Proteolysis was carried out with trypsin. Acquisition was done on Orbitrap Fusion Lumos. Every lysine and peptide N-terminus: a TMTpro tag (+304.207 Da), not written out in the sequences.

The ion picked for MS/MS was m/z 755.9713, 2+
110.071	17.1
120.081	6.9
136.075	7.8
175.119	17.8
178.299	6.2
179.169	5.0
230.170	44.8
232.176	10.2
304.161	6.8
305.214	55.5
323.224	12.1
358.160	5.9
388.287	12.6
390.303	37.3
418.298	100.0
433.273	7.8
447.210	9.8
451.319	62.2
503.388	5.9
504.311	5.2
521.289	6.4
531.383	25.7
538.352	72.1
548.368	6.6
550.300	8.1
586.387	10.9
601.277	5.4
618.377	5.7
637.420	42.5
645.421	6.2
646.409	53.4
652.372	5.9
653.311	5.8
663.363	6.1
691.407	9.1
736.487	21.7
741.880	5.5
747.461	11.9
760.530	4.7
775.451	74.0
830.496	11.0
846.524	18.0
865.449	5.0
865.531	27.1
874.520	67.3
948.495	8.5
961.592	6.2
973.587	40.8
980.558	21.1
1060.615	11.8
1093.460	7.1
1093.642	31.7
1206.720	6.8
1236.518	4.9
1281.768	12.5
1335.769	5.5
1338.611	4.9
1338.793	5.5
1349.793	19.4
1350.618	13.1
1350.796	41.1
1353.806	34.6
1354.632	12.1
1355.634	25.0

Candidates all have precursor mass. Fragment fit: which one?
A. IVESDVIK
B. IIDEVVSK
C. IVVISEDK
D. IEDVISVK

Option B.

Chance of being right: 0.99
Fragment ions: {"b1": 418.298, "b4": 775.451, "y2": 538.352, "b5": 874.520, "y1": 451.319, "cleaved tag": 305.214, "b3": 646.409, "y3": 637.420, "b6": 973.587, "a1": 390.303, "y7": 1093.642, "y5": 865.531, "b2": 531.383, "y4": 736.487, "y6": 980.558, "a5": 846.524, "prec-NH3²⁺": 747.461, "b7": 1060.615, "y5²⁺": 433.273, "internal IDE": 358.160, "a2": 503.388}